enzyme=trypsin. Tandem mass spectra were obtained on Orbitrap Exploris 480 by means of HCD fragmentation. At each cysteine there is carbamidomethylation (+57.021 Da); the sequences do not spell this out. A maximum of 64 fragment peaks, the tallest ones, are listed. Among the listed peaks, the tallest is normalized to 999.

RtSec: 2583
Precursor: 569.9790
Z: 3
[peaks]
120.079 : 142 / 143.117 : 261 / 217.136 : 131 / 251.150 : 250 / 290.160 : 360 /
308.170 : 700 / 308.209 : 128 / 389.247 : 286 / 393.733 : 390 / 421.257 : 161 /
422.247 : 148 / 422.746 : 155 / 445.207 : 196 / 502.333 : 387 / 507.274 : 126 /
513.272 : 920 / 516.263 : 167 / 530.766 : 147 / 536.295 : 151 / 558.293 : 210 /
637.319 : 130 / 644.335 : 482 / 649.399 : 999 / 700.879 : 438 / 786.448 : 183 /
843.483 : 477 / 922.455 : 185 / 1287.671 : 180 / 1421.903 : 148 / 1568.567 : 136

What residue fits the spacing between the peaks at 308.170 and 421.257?
Gap 113.087: leucine or isoleucine (L/I), residue mass 113.084.

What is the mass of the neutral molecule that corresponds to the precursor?
That works out to 1706.915 Da: (m/z − 1.00728) × 3.

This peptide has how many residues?
Number of residues: 15.

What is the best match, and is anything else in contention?
GLHLTDEVGHFILTR
Probability: 0.99

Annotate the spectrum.
120.079: immonium F, 143.117: a2, 251.150: int LH, 290.160: b3-H2O, 308.170: b3, 389.247: y3, 393.733: y6++, 421.257: b4, 422.247: y7++, 422.746: y7++ isotope, 502.333: y4, 513.272: y13+++, 536.295: y9++, 637.319: b6, 644.335: y11++, 649.399: y5, 700.879: y12++, 786.448: y6, 843.483: y7, 922.455: b9, 1287.671: y11